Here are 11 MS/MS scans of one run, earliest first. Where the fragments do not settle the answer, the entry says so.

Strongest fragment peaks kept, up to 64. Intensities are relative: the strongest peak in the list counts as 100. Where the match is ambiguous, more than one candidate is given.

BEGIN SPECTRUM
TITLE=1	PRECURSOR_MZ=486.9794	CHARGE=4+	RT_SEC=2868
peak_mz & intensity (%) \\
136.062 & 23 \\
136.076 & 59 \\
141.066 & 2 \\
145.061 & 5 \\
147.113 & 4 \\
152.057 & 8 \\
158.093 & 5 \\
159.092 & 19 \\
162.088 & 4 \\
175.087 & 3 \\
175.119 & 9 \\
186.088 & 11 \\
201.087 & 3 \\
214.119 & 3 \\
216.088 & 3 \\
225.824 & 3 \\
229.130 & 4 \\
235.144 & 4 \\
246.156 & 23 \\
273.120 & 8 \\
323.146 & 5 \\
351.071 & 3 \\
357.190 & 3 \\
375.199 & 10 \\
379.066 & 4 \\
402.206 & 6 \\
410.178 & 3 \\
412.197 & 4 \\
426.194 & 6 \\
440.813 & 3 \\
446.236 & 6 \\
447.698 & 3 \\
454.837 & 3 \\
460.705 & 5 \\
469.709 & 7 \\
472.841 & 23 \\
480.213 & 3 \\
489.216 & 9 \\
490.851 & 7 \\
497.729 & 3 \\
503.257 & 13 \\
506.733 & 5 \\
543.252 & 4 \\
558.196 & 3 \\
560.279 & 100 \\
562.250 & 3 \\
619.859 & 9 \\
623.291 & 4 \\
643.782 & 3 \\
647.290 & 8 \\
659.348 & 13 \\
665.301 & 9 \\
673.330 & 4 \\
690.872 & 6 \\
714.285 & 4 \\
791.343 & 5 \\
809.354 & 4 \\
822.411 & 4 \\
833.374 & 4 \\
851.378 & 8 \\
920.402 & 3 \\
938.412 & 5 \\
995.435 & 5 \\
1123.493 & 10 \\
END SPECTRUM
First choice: NAHSAT[-18.0106]TWSGQYVGGAEAR
Posterior probability: 45%
Next best: NAHSATT[-18.0106]WSGQYVGGAEAR - 40%; NAHS[-18.0106]ATTWSGQYVGGAEAR - 5%
Positional isomers that this scan does not fully resolve.
Neutral mass: 1943.888 Da
Fragment annotation (first sequence): Y immonium (136.076) | int SG (145.061) | a2 (158.093) | W immonium (159.092) | y1 (175.119) | b2 (186.088) | int AE (201.087) | int VGG (214.119) | y2-NH3 (229.130) | y2 (246.156) | int SGQ (273.120) | b3 (323.146) | y3-H2O (357.190) | y3 (375.199) | b4 (410.178) | b8++ (426.194) | y4 (446.236) | b9-H2O++ (460.705) | b9++ (469.709) | b10-H2O++ (489.216) | y5 (503.257) | y6-NH3 (543.252) | y6 (560.279) | b11++ (562.250) | b12++ (643.782) | b7-H2O (647.290) | y7 (659.348) | b7 (665.301) | y8 (822.411) | b8-H2O (833.374) | b8 (851.378) | b9-H2O (920.402) | b9 (938.412) | b10 (995.435) | b11 (1123.493)

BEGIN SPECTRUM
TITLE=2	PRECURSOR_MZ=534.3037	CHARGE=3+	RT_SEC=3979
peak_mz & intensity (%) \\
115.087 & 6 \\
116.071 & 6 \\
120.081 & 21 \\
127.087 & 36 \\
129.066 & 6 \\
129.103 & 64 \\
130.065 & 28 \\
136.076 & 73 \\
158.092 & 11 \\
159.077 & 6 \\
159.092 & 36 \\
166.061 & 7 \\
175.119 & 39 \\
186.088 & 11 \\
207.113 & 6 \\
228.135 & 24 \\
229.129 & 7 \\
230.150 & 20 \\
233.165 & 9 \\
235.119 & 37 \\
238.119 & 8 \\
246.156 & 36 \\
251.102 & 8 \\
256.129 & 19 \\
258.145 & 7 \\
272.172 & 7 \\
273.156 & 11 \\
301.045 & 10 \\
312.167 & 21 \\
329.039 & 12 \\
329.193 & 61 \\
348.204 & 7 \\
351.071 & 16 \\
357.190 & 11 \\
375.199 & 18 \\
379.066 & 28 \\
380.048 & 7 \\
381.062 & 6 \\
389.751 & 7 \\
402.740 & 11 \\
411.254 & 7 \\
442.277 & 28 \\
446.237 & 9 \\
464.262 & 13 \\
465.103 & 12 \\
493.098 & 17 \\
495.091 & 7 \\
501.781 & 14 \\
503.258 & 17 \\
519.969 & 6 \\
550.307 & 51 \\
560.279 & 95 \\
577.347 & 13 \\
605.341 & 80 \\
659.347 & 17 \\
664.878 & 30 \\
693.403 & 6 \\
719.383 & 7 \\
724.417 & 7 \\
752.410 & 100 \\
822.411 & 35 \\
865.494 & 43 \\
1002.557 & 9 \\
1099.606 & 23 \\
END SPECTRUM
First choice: TK[+43.0058]TKPHLFYIPGR
Posterior probability: 75%
Next best: [+43.0058]-TKTKPHLFYIPGR - 15%
Positional isomers that this scan does not fully resolve.
Neutral mass: 1599.889 Da
Fragment annotation (first sequence): F immonium (120.081) | Y immonium (136.076) | y1-NH3 (158.092) | y1 (175.119) | int TK (230.150) | int PH (235.119) | b2-NH3 (256.129) | b2 (273.156) | y3-NH3 (312.167) | y3 (329.193) | int PHL (348.204) | y4 (442.277) | int TKPH (464.262) | y8++ (501.781) | y9++ (550.307) | y5 (605.341) | y11++ (664.878) | b6-NH3 (719.383) | y6 (752.410) | y7 (865.494) | y8 (1002.557) | y9 (1099.606)

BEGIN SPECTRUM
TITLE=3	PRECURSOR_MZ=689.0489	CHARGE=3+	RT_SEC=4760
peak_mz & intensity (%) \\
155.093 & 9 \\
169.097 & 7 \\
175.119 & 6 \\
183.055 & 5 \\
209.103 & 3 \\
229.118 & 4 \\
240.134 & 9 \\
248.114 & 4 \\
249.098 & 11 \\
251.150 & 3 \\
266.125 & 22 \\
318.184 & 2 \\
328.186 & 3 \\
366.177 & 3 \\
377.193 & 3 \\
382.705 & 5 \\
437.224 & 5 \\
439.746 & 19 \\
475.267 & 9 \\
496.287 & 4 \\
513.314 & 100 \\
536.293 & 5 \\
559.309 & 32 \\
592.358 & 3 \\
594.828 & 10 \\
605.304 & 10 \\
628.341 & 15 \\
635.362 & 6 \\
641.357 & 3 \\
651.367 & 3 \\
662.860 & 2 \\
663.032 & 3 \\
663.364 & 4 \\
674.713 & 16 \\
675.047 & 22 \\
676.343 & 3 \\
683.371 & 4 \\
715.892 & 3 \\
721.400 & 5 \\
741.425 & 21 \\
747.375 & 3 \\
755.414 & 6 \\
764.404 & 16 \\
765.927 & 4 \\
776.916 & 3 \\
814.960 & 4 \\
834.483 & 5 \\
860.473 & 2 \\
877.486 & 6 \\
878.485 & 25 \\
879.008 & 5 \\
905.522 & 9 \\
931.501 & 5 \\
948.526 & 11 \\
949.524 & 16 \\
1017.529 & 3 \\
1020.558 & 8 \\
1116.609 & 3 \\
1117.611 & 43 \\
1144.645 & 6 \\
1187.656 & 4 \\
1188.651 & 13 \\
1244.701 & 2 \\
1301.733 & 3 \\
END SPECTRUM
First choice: HQK[+43.0058]VVEIAPAAHLDPQLR
Posterior probability: 90%
Molecular formula: C91H149N29O26; Neutral mass: 2064.125 Da
Fragment annotation: int AP (169.097) | y1 (175.119) | int AH (209.103) | int VE (229.118) | int APA (240.134) | b2-H2O (248.114) | b2-NH3 (249.098) | int HL (251.150) | b2 (266.125) | b5++ (318.184) | int VVE (328.186) | int HLD (366.177) | int PAAH (377.193) | b6++ (382.705) | b3 (437.224) | y7++ (439.746) | y8++ (475.267) | y4-NH3 (496.287) | y4 (513.314) | b4 (536.293) | y10++ (559.309) | y11++ (594.828) | int PAAHLD (605.304) | y5 (628.341) | b5 (635.362) | y12++ (651.367) | b12++ (662.860) | prec-NH3+++ (683.371) | y13++ (715.892) | y6 (741.425) | b6-NH3 (747.375) | b6 (764.404) | b14++ (776.916) | y15++ (814.960) | b7 (877.486) | y7 (878.485) | b8-NH3 (931.501) | b8 (948.526) | y8 (949.524) | y9 (1020.558) | b10 (1116.609) | y10 (1117.611) | b11 (1187.656) | y11 (1188.651) | y12 (1301.733)

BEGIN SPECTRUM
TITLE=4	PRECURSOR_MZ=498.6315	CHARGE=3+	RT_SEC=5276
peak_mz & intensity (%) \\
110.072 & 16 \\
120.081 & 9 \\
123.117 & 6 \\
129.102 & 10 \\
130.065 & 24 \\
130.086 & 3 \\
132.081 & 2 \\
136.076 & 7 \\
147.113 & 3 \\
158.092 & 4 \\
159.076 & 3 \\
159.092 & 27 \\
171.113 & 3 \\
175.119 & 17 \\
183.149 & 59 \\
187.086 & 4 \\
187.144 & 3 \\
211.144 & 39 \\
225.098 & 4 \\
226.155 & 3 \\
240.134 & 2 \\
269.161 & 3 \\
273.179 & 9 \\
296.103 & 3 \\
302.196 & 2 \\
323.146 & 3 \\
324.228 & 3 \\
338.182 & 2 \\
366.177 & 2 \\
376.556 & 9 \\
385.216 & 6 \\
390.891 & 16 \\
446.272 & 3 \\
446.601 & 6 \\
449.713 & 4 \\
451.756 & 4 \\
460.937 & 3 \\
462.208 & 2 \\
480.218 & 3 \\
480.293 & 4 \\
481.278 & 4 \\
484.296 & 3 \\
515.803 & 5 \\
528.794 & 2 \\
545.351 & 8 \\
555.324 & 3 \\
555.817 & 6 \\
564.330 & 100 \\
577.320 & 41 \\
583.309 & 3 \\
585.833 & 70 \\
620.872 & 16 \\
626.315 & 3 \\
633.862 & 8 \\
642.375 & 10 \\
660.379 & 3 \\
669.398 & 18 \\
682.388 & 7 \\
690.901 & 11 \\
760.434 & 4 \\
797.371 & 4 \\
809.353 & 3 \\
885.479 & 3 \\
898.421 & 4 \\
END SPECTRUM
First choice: LPIPK[+43.0058]LEDTIRR
Posterior probability: 45%
Next best: [+43.0058]-LPIPKLEDTIRR - 10%
Positional isomers that this scan does not fully resolve.
Neutral mass: 1492.873 Da
Fragment annotation (first sequence): y1-NH3 (158.092) | y1 (175.119) | a2 (183.149) | b2 (211.144) | int PK[+43.0058] (269.161) | y4++ (273.179) | b3 (324.228) | y9+++ (390.891) | y7++ (451.756) | y11+++ (460.937) | y8-NH3++ (528.794) | y4 (545.351) | y9-NH3++ (577.320) | y9++ (585.833) | int PK[+43.0058]LED (626.315) | y10-NH3++ (633.862) | y10++ (642.375) | y5 (660.379) | y11-NH3++ (682.388) | y11++ (690.901) | y7-NH3 (885.479)

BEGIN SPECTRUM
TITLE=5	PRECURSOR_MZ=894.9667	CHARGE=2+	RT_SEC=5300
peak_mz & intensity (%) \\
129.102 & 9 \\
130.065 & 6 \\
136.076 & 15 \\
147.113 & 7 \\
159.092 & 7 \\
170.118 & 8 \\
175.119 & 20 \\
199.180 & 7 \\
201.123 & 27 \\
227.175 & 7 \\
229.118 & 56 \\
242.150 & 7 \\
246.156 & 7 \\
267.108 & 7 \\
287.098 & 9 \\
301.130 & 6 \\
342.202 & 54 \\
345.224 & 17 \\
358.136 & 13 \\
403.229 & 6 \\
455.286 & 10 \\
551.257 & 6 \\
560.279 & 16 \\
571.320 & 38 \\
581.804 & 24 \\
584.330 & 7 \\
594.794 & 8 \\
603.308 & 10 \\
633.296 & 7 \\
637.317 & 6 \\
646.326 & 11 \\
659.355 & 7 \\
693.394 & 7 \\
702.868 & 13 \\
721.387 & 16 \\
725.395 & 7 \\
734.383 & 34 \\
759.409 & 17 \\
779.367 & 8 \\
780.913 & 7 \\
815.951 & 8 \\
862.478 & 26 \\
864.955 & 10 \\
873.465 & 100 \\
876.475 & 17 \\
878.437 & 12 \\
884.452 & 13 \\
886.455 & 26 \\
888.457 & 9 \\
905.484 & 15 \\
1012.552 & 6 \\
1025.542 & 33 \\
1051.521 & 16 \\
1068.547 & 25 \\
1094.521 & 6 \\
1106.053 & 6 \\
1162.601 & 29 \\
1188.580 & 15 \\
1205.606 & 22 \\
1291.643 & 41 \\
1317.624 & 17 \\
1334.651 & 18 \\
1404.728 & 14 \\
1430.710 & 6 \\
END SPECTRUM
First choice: DILIEHYK[+43.0058]YPEGIR
Posterior probability: 90%
Molecular formula: C82H125N21O24; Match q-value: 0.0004; Neutral mass: 1787.919 Da
Fragment annotation: Y immonium (136.076) | y1 (175.119) | int IL-CO (199.180) | a2 (201.123) | int IL (227.175) | b2 (229.118) | int EH (267.108) | int HY (301.130) | b3 (342.202) | y3 (345.224) | b4 (455.286) | y5 (571.320) | b5 (584.330) | y9-NH3++ (594.794) | y9++ (603.308) | a6 (693.394) | b6 (721.387) | y6 (734.383) | y12++ (780.913) | b7 (884.452) | prec-NH3++ (886.455) | y7-NH3 (888.457) | y7 (905.484) | y8-NH3 (1051.521) | y8 (1068.547) | y9-NH3 (1188.580) | y9 (1205.606) | y10-NH3 (1317.624) | y10 (1334.651) | y11-NH3 (1430.710)

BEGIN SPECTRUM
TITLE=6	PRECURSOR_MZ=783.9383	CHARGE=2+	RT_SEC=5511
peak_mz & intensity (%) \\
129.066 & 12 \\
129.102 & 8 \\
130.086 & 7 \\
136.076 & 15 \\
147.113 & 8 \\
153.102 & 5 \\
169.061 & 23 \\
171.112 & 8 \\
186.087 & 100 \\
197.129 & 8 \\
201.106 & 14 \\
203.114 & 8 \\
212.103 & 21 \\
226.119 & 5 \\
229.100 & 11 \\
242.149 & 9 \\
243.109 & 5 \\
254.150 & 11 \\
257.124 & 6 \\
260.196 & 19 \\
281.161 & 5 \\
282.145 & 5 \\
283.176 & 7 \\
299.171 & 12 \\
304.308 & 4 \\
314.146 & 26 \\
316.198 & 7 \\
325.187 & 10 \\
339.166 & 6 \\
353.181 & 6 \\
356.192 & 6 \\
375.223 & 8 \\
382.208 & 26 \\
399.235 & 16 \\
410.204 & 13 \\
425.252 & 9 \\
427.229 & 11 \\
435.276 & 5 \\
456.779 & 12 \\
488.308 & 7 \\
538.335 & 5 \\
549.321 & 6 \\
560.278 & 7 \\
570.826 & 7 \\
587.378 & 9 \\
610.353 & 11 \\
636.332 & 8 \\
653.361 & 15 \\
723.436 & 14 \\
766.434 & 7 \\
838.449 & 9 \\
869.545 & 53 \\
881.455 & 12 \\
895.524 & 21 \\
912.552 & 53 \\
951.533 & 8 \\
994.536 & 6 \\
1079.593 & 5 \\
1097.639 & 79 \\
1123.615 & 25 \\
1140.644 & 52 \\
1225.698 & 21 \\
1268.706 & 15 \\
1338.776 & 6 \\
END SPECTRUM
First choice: GQIGAPMPGK[+43.0058]VIDIK
Posterior probability: 90%
Molecular formula: C69H119N19O20S; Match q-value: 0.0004; Neutral mass: 1565.862 Da
Fragment annotation: int GA (129.066) | y1-H2O (129.102) | y1-NH3 (130.086) | y1 (147.113) | b2-NH3 (169.061) | int IG (171.112) | b2 (186.087) | int PM-CO (201.106) | int GAP (226.119) | int PM (229.100) | int QI (242.149) | y2 (260.196) | b3-H2O (281.161) | b3-NH3 (282.145) | b3 (299.171) | b4-NH3 (339.166) | b4 (356.192) | y3 (375.223) | a5 (399.235) | b5-NH3 (410.204) | int PGK[+43.0058]V (425.252) | b5 (427.229) | y8++ (456.779) | y4 (488.308) | int PGK[+43.0058]VI (538.335) | y10++ (570.826) | y5 (587.378) | int PGK[+43.0058]VID (653.361) | y8-NH3 (895.524) | y8 (912.552) | y10-NH3 (1123.615) | y10 (1140.644) | y12 (1268.706)

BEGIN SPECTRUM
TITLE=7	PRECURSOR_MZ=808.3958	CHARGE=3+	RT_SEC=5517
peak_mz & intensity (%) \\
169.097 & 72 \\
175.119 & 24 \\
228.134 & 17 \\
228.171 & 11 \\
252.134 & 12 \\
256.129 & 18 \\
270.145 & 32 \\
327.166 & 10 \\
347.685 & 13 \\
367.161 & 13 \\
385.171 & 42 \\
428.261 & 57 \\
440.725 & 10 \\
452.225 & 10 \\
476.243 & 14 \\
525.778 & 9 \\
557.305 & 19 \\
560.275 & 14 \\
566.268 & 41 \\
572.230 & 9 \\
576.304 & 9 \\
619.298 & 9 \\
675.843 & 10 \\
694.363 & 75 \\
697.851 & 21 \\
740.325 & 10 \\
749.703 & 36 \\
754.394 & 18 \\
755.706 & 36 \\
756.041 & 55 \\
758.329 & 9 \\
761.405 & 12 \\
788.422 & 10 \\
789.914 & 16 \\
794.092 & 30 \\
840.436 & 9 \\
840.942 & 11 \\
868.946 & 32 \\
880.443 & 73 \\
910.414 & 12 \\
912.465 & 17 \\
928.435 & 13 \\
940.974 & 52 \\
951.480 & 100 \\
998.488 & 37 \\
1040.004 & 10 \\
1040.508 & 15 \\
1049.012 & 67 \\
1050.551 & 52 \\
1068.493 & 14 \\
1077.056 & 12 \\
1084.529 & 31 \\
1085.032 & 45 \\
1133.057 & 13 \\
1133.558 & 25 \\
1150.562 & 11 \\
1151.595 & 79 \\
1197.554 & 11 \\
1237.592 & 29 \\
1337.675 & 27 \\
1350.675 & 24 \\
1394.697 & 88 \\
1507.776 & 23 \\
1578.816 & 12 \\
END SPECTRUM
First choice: SAPATDGSGTALGWTVAWKNNYR
Posterior probability: 99%
Molecular formula: C107H159N31O34; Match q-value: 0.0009; Neutral mass: 2422.166 Da
Fragment annotation: int AP (169.097) | y1 (175.119) | a3 (228.134) | int PAT-H2O (252.134) | b3 (256.129) | int PAT (270.145) | b4 (327.166) | y5++ (347.685) | int PATD (385.171) | y6++ (440.725) | y3 (452.225) | y7++ (476.243) | y8++ (525.778) | y4 (566.268) | y9++ (576.304) | y5 (694.363) | y11++ (697.851) | y12++ (754.394) | y21+++ (755.706) | y21+++ M+1 (756.041) | y13++ (789.914) | y14++ (840.436) | y14++ M+1 (840.942) | y15++ (868.946) | y6 (880.443) | y16++ (912.465) | y17++ (940.974) | y7 (951.480) | y18++ (998.488) | y19-H2O++ (1040.004) | y19-H2O++ M+1 (1040.508) | y19++ (1049.012) | y8 (1050.551) | b13-H2O (1068.493) | y20++ (1084.529) | y20++ M+1 (1085.032) | y21++ (1133.057) | y21++ M+1 (1133.558) | y9 (1151.595) | y10 (1337.675) | y11 (1394.697) | y12 (1507.776) | y13 (1578.816)

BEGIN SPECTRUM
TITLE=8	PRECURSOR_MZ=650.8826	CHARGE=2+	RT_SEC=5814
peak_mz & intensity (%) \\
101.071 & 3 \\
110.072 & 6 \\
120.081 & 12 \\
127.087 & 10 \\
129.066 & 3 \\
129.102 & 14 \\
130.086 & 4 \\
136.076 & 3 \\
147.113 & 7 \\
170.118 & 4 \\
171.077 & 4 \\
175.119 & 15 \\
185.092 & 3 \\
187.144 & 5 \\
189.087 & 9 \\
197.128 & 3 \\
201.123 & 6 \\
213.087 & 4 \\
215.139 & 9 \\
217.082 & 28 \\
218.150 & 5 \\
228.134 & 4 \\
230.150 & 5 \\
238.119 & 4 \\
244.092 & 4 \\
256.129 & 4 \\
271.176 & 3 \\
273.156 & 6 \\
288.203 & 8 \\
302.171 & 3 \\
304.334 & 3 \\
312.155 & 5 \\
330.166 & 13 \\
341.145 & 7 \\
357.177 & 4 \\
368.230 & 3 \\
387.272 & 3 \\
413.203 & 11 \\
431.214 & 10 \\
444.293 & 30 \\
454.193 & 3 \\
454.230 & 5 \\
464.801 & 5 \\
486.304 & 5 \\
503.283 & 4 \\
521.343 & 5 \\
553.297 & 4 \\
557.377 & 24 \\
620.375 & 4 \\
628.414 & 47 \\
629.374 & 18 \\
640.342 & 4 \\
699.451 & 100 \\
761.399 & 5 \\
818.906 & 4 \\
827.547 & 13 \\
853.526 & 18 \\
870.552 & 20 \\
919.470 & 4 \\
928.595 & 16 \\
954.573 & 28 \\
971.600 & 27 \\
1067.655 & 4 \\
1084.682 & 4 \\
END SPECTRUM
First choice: TDITK[+43.0058]AALGVLR
Posterior probability: 90%
Molecular formula: C56H101N17O18; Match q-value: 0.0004; Neutral mass: 1299.751 Da
Fragment annotation: y1 (175.119) | int IT-CO (187.144) | a2 (189.087) | int IT-H2O (197.128) | int IT (215.139) | b2 (217.082) | y2-NH3 (271.176) | int TK[+43.0058] (273.156) | y2 (288.203) | a3 (302.171) | b3-H2O (312.155) | b3 (330.166) | y3 (387.272) | b4-H2O (413.203) | b4 (431.214) | y4 (444.293) | y9++ (486.304) | y5 (557.377) | y6 (628.414) | y7 (699.451) | y8-NH3 (853.526) | y8 (870.552) | y9-NH3 (954.573) | y9 (971.600) | y10-NH3 (1067.655) | y10 (1084.682)

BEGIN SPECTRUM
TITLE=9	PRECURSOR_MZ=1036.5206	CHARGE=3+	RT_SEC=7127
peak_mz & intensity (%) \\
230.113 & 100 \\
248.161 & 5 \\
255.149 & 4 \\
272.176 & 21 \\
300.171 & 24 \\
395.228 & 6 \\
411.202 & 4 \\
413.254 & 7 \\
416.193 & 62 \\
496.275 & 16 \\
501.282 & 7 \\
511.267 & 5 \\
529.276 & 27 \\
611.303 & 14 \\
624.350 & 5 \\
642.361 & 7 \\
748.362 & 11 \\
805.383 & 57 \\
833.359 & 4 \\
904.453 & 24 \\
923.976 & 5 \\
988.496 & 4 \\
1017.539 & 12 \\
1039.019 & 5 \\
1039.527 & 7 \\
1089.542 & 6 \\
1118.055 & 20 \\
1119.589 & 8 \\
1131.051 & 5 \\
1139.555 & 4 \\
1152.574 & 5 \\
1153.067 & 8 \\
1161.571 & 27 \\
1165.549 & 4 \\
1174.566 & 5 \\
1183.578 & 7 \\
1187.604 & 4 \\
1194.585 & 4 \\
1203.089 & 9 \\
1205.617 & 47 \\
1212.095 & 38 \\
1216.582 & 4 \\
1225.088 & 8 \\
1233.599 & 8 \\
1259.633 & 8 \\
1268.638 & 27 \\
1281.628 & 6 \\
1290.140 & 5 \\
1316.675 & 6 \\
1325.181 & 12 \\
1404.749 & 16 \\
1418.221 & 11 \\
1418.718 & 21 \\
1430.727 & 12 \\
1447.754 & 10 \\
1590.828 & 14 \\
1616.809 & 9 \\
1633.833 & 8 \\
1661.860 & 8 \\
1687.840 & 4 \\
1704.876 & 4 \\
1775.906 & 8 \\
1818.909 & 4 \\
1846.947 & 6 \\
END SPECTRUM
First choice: NTQWLLTSGTTEANAWKSTLVGHDTFTK
Posterior probability: 90%
Molecular formula: C138H211N37O45; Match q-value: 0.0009; Neutral mass: 3106.540 Da
Fragment annotation: y2 (248.161) | y3 (395.228) | int WLL (413.254) | int TQW (416.193) | y4 (496.275) | int TQWL (529.276) | y5 (611.303) | y6 (748.362) | y7 (805.383) | y8 (904.453) | y9 (1017.539) | y11-H2O (1187.604) | y11 (1205.617) | y12-NH3 (1316.675) | y14 (1590.828) | y15-NH3 (1687.840) | y15 (1704.876) | y16 (1775.906)

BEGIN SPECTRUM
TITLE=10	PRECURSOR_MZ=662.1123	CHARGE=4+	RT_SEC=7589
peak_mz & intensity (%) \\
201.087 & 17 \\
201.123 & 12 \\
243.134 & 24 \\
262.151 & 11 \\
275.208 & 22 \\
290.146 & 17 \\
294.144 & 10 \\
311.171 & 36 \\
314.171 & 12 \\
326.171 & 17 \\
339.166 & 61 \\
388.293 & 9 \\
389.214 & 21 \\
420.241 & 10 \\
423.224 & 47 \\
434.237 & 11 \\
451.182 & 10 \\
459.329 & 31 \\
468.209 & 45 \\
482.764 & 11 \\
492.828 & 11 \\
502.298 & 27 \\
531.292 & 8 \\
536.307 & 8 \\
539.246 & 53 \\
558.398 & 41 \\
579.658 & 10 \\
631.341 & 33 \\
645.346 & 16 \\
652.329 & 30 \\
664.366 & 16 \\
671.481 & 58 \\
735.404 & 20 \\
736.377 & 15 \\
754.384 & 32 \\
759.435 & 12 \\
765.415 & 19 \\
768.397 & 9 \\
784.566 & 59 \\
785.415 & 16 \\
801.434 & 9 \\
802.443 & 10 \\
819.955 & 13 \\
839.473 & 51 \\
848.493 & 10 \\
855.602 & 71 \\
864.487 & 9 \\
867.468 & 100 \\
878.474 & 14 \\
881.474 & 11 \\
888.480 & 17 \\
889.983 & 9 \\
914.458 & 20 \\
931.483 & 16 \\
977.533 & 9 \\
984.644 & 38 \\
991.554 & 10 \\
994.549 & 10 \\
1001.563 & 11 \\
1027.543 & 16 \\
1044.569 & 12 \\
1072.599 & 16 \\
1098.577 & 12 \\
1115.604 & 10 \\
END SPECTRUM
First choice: VEGRPGASLPPLDLQALEK[+43.0058]ELVDR
Posterior probability: 90%
Molecular formula: C115H193N33O38; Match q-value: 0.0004; Neutral mass: 2644.420 Da
Fragment annotation: a2 (201.123) | y2 (290.146) | int ALE (314.171) | int PLD (326.171) | y3 (389.214) | int PPLD (423.224) | b9++ (434.237) | b10++ (482.764) | y4 (502.298) | b11++ (531.292) | int PPLDL (536.307) | y5 (631.341) | b13++ (645.346) | int PPLDLQ (664.366) | y20+++ (735.404) | b8 (754.384) | y6-NH3 (785.415) | b16++ (801.434) | y6 (802.443) | a9 (839.473) | b9 (867.468) | y15-NH3++ (881.474) | y15++ (889.983) | y7-NH3 (914.458) | y7 (931.483) | y8-NH3 (1027.543) | y8 (1044.569) | y9-NH3 (1098.577) | y9 (1115.604)

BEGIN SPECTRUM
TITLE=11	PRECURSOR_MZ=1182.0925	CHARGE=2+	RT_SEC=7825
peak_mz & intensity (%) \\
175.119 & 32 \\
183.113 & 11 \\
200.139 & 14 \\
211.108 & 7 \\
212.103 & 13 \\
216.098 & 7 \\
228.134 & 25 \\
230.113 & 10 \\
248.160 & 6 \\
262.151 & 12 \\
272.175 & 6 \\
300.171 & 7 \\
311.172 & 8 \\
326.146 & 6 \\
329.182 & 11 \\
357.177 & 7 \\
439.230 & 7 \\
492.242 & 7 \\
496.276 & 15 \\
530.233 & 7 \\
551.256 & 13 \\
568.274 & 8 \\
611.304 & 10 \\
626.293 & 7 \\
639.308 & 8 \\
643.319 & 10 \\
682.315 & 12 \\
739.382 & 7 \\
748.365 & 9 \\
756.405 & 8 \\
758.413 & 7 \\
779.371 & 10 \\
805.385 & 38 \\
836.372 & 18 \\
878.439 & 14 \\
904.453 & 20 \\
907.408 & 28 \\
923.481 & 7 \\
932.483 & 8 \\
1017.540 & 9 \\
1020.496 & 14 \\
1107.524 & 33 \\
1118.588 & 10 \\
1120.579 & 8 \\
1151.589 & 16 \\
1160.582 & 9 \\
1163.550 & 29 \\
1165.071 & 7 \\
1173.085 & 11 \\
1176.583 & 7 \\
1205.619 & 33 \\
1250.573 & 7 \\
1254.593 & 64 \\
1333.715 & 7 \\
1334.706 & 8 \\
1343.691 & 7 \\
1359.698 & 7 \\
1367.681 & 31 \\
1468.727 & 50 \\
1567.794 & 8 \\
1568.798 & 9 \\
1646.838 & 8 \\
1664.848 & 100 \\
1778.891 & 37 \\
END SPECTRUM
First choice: QVEGK[+43.0058]NPVTIFSLATNEMWR
Posterior probability: 90%
Molecular formula: C104H163N29O32S; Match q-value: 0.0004; Neutral mass: 2362.170 Da
Fragment annotation: y1 (175.119) | a2 (200.139) | b2-NH3 (211.108) | int NP (212.103) | int TN (216.098) | b2 (228.134) | int NPV (311.172) | a3 (329.182) | b3 (357.177) | y3 (492.242) | b5-NH3 (568.274) | b6-NH3 (682.315) | b7-NH3 (779.371) | y6 (836.372) | b8-NH3 (878.439) | y7 (907.408) | y8 (1020.496) | y9 (1107.524) | prec-H2O++ (1173.085) | y10 (1254.593) | b12 (1343.691) | y11 (1367.681) | y12 (1468.727) | y13 (1567.794) | y13 M+1 (1568.798) | y14-H2O (1646.838) | y14 (1664.848) | y15 (1778.891)

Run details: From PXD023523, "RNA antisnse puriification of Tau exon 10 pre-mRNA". Species sampled: Homo sapiens. Experimental condition: strain: SH-SY5Y; material: cells; genotype: stably expressing Tau minigene; treatment: Tau minigene pre-mRNA probe pull-down; extract: RNA antisense purification after UV crosslinking. Enzymatic digestion was performed using trypsin. Measured on Q Exactive HF (HCD).